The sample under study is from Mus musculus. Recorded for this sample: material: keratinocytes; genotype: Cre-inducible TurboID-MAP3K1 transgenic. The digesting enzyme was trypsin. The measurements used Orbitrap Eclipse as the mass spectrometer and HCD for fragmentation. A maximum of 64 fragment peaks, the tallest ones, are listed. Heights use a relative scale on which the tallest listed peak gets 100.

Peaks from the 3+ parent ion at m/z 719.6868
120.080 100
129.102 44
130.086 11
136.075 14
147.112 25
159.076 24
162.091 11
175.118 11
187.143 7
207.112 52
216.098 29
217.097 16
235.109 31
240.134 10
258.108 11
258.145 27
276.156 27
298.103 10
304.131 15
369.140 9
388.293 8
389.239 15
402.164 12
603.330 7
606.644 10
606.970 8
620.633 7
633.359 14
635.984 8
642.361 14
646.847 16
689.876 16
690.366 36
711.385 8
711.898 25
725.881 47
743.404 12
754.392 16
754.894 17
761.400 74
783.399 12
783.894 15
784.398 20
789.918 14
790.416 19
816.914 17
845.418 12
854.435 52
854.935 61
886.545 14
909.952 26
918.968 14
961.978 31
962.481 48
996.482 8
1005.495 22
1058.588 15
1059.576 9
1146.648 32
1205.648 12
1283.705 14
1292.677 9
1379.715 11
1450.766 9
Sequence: FSSQE[Carbamidomethyl]AASSFGDDRLLIEK, 75%
Observed mass: 2156.039 Da
Peaks accounted for: immonium F 120.08, y1-H2O 129.10, y1-NH3 130.09, y1 147.11, internal AS 159.08, a2 207.11, internal SQ 216.10, b2-H2O 217.10, b2 235.11, internal E[Carbamidomethyl]A 258.11, y2-H2O 258.15, y2 276.16, b3-H2O 304.13, y3 389.24, internal SQE[Carbamidomethyl] 402.16, y10++ 603.33, y11++ 646.85, y12++ 690.37, y13++ 725.88, y14++ 761.40, y15-H2O++ 845.42, y15++ 854.44, y15++ iso1 854.94, y7 886.55, y16-NH3++ 909.95, y17++ 961.98, y17++ iso1 962.48, y18-H2O++ 996.48, y18++ 1005.50, y9 1058.59, y10 1205.65, y11 1292.68, y12 1379.72, y13 1450.77